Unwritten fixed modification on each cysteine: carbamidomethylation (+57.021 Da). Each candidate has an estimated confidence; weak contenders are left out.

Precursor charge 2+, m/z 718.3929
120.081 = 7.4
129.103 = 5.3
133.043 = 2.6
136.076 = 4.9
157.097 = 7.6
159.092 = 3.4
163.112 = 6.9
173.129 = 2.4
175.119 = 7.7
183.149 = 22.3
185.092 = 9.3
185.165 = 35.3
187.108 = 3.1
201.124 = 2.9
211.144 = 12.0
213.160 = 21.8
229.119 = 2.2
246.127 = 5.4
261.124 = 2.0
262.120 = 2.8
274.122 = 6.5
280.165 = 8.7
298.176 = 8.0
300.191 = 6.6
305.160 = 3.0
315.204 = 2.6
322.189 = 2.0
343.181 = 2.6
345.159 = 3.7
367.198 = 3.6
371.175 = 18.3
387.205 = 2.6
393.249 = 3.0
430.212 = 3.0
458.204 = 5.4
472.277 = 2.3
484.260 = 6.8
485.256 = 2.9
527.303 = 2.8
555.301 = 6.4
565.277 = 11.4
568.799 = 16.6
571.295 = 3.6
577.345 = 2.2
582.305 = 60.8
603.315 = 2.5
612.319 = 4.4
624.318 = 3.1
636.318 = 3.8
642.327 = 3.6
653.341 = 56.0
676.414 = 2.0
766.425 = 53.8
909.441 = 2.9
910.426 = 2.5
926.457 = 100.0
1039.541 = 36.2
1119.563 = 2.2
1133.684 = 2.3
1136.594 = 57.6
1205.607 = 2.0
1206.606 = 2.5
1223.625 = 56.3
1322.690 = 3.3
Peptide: LVSPLCLAPYFR
Reliability: 0.99
Modifications: only the fixed ones
Molecular formula: C68H106N16O16S
Bond coverage: 11 of 11
Taxon: Homo sapiens
Measured neutral mass: 1434.771 Da
Order taken from the database: none
Labelled peaks: [(175.119, "y1"), (322.189, "y2"), (485.256, "y3"), (582.305, "y4"), (653.341, "y5"), (766.425, "y6"), (926.457, "y7"), (1039.541, "y8"), (1136.594, "y9"), (568.799, "y9++"), (1223.625, "y10"), (612.319, "y10++"), (1322.690, "y11"), (213.160, "b2"), (300.191, "b3"), (305.160, "y2-NH3"), (565.277, "y4-NH3"), (636.318, "y5-NH3"), (1119.563, "y9-NH3"), (1205.607, "y10-H2O"), (1206.606, "y10-NH3"), (603.315, "y10-H2O++"), (185.165, "a2"), (157.097, "int(SP-CO)"), (183.149, "int(PL-CO)"), (185.092, "int(SP)"), (187.108, "int(VS)"), (211.144, "int(PL)"), (246.127, "int(LC-CO)"), (261.124, "int(PY)"), (274.122, "int(LC)"), (280.165, "int(SPL-H2O)"), (298.176, "int(SPL)"), (345.159, "int(CLA)"), (371.175, "int(PLC)"), (387.205, "int(LCL)"), (458.204, "int(SPLC)"), (484.260, "int(PLCL)"), (120.081, "imm(F)"), (133.043, "imm(C(cam))"), (136.076, "imm(Y)")]

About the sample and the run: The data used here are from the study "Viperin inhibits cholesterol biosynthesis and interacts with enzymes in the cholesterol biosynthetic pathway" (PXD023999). Sample origin: Homo sapiens. Conditions of this sample: strain: HEK293T; material: cells; genotype: 3x-FLAG-viperin overexpression; treatment: anti-FLAG pull-down; extract: anti-FLAG immunoprecipitation. The enzyme used for digestion was trypsin. For these measurements the instrument was Orbitrap Fusion and fragmentation was done by HCD.